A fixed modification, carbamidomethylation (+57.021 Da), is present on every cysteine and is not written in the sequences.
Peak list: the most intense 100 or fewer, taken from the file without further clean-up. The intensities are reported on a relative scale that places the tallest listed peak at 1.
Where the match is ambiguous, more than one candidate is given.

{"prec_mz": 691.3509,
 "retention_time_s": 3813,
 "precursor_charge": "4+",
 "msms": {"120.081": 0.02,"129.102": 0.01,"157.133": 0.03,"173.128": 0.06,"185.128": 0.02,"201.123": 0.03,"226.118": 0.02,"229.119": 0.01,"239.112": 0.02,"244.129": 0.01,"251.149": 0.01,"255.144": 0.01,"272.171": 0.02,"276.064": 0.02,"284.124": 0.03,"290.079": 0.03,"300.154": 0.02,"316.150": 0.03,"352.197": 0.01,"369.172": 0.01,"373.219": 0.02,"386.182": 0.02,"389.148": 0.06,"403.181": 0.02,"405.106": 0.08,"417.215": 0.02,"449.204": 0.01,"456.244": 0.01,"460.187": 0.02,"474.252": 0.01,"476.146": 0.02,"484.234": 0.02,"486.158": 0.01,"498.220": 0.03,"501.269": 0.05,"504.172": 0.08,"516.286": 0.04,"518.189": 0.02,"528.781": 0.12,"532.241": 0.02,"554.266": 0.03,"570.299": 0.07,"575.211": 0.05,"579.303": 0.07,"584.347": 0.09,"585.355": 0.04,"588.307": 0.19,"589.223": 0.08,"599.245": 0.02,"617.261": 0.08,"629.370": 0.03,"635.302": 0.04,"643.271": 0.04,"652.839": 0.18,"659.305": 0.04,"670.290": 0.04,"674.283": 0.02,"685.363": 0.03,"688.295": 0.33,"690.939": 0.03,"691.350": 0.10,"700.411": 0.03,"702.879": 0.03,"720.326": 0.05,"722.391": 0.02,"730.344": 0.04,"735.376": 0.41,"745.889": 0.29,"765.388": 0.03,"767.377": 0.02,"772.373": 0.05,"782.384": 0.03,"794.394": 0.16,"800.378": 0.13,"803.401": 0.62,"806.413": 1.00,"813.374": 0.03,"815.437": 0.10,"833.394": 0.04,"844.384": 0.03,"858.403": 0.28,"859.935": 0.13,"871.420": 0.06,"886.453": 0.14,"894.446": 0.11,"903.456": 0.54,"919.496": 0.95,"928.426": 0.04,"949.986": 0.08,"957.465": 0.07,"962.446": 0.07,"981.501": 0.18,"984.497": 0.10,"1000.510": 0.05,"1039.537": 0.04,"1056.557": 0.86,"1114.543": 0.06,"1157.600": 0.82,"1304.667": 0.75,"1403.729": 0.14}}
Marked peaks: y2 +PR (272.171), y3 +T (373.219), y4 +Q (501.269), y5 +S (588.307), y6 +F (735.376), y7 +A (806.413), y8 +L (919.496), y9 +H (1056.557), y9++ (528.781), y10++ +T (579.303), y11 +F (1304.667), y11++ (652.839), y12 +V (1403.729), y13++ +S (745.889), y14++ +D (803.401), y15++ +I (859.935), y16++ +S (903.456), y18++ +GV (981.501), b2 +AL (185.128), b3 +D (300.154), b4 +C (460.187), b5 +E (589.223), b6 +V (688.295), b8 +IG (858.403), b9 +V (957.465), y2-NH3 (255.144), y5-H2O (570.299), y9-NH3 (1039.537), y14-H2O++ (794.394), y16-H2O++ (894.446), b6-H2O (670.290), a2 (157.133), prec++++ (691.350), int. SI-CO (173.128), int. SI (201.123), int. GVS-H2O (226.118), int. LD (229.119), int. TH (239.112), int. GVS (244.129), int. HL (251.149), int. DC (276.064), int. CE (290.079), int. SID (316.150), int. THL (352.197), int. FTH (386.182), int. LDC (389.148), int. SIDS (403.181), int. DCE (405.106), int. DSVF (449.204), int. DCEV (504.172), int. LDCE (518.189), immonium F (120.081)
Candidates:
* ALDCEVIGVSIDSVFTHLAFSQTPR, 99%
Calculated monoisotopic mass: 2761.3745 Da; Precursor mass error: -0.0 ppm; Explained intensity: 75%; Cleavages seen: 22 of 24; Measured neutral mass: 2761.374 Da

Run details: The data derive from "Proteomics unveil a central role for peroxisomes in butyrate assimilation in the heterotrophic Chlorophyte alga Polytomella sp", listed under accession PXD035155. Sample origin: Polytomella sp. SAG 198.80. Conditions of this sample: strain: SAG 198.80; material: cells; medium: HBP medium with butyrate (1 gC/L); time: exponential growth phase. Digestion was done with trypsin. The instrument used was Q Exactive HF.